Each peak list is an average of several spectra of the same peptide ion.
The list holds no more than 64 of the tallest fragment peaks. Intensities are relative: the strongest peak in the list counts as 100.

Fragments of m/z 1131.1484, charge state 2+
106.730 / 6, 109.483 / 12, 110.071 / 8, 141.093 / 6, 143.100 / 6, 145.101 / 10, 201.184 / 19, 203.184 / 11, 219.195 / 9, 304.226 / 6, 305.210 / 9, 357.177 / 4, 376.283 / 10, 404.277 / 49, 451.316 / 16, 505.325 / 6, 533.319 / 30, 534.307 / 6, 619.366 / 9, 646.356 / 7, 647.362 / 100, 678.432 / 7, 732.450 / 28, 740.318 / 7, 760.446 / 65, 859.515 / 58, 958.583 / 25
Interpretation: [iTRAQ8plex]-VENIVVIGHSAC[Carbamidomethyl]GGIK[iTRAQ8plex]
Posterior probability: 99%
PTMs: an iTRAQ 8-plex tag on the N-terminus, carbamidomethylation on C12 and an iTRAQ 8-plex tag on K16
Calculated monoisotopic mass: 2260.2823 Da
Intensity explained: 79%
Marked peaks:
y(1)	451.32
b(1)	404.28
b(2)	533.32
b(3)	647.36
b(4)	760.45
b(5)	859.52
b(6)	958.58
a(1)	376.28
a(2)	505.33
a(3)	619.37
a(4)	732.45
ENI internal	357.18
imm H	110.07
intact tag	305.21

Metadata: The specimen is from Arabidopsis thaliana. Ion dissociation was performed by HCD.